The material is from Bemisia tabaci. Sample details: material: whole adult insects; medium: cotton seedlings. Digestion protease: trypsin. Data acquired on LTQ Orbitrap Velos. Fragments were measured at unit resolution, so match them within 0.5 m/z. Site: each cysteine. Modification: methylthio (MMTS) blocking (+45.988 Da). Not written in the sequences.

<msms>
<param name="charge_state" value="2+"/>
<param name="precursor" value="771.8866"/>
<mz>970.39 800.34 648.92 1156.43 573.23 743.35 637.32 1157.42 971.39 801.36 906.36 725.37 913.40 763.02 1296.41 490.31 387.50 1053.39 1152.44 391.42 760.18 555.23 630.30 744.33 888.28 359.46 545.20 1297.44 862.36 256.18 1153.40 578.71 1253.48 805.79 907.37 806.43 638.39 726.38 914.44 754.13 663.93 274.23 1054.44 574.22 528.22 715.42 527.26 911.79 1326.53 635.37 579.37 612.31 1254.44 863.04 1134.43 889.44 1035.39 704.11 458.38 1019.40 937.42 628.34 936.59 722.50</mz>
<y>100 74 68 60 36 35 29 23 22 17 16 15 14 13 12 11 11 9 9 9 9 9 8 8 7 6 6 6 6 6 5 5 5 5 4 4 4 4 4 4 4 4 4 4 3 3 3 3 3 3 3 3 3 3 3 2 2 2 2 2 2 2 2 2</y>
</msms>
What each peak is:
y4 490.31
y5 +F 637.32
y6 +Y 800.34
y7 +I 913.40
y8 +G 970.39
y9 +W 1156.43
y9++ 578.71
y10++ +L 635.37
y11 +G 1326.53
y11++ 663.93
b3 +DTG 274.23
b5 +LW 573.23
b6 +G 630.30
b7 +I 743.35
b8 +Y 906.36
b9 +F 1053.39
b10 +V 1152.44
b11 +T 1253.48
b3-H2O 256.18
b5-H2O 555.23
b6-H2O 612.31
b7-H2O 725.37
b8-H2O 888.28
b9-H2O 1035.39
b10-H2O 1134.43
a5 545.20
a7 715.42
p-H2O++ 763.02
b5 13C 574.22
y5 13C 638.39
b7-H2O 13C 726.38
b7 13C 744.33
y6 13C 801.36
b8-H2O 13C 889.44
b8 13C 907.37
y7 13C 914.44
y8 13C 971.39
b9 13C 1054.44
b10 13C 1153.40
y9 13C 1157.42
b11 13C 1254.44
ID: DTGLWGIYFVTDR, probability 0.99
Modifications: none
Precursor mass error: +4.7 ppm
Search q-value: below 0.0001
Organism: Bemisia tabaci
Measured neutral mass: 1541.759 Da
Order not fixed by the main ion series: D1-T2, D12-R13